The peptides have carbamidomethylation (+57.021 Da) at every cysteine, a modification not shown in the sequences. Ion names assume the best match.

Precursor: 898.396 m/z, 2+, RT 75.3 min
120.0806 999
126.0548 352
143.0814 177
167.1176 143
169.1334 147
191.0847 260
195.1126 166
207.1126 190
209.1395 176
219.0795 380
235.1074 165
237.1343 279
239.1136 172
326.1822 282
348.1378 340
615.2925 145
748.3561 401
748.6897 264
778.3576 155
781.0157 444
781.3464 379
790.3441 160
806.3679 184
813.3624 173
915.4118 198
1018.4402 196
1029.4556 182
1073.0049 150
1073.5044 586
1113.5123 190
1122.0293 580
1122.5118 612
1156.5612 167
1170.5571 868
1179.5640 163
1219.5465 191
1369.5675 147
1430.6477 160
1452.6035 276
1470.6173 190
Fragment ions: y3 = 326.1822 | y6 = 615.2925 | y7 = 778.3576 | y8 = 915.4118 | y9 = 1029.4556 | y13 = 1430.6477 | b2 = 219.0795 | b9 = 1018.4402 | b12 = 1369.5675 | b13 = 1470.6173 | b3-H2O = 348.1378 | b13-H2O = 1452.6035 | a2 = 191.0847 | F immonium = 120.0806
Sequence: MSFSSNLNHYGMTHVA [99%]
Backbone bonds with an ion: 8 of 15 | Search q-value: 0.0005 | Taxon: Homo sapiens | Termini: one end was not made by the enzyme | Stretches of unproven order: M1-S2, S4-L7, G11-M12, H14-A16

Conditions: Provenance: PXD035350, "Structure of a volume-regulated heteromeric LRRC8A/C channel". The study's record names Homo sapiens and Mus musculus. The enzyme used for digestion was trypsin. MS instrument: Orbitrap Exploris 480.